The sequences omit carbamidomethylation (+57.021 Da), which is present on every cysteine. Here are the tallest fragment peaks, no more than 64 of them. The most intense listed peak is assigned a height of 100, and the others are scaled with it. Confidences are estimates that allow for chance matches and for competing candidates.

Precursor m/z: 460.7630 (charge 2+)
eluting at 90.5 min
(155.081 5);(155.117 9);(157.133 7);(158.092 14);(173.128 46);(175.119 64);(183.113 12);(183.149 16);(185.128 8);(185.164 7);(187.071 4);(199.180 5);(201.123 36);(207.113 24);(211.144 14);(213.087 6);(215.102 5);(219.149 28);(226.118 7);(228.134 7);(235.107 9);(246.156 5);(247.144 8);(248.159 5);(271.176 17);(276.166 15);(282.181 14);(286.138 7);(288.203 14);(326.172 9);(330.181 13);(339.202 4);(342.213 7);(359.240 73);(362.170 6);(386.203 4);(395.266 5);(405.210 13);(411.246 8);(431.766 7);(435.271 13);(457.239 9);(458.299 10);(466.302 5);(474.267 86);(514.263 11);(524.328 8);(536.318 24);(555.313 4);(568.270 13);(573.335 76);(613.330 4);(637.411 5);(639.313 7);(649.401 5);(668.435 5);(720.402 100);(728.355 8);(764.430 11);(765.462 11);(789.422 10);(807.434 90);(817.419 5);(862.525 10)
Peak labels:
internal AI-28 157.133
y1-17 158.092
a2 173.128
y1 175.119
b2-18 183.113
internal AI 185.128
internal DA 187.071
b2 201.123
internal SF-28 207.113
internal VD 215.102
internal FV-28 219.149
internal SF 235.107
internal FV 247.144
y2-17 271.176
internal VDA 286.138
y2 288.203
b3-18 330.181
y3-17 342.213
y3 359.240
internal FVD 362.170
y4-17 457.239
y4 474.267
y5 573.335
y6 720.402
y7-18 789.422
y7 807.434
Top hit: LSFVDAIR (99%)
Formula: C42H69N11O12
Monoisotopic mass: 919.5127 Da
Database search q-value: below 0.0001
Source protein: Orotate phosphoribosyltransferase (pyrE, Q5LQ42)
Location: 143-150
Taxon: Ruegeria pomeroyi
Residues whose order the peaks leave open: none
Apparently also in the isolation window: KAADAGVDLTFLR/3 at m/z 459.59, with b4 386.203, y3 435.271, b6 514.263, y4 536.318, b7 613.330, y5 649.401, b8 728.355, y6 764.430

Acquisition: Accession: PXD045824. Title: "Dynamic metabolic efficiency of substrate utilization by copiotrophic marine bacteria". The study's record names Alteromonas macleodii and Ruegeria pomeroyi DSS-3. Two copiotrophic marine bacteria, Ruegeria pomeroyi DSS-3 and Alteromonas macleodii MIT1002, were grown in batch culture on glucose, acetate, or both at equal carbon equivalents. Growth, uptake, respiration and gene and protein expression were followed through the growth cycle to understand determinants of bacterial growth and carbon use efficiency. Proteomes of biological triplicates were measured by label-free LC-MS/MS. Sample details: strain: DSS-3; material: cells; medium: acetate. The peptides come from proteins digested with trypsin. Instrument: Orbitrap Fusion.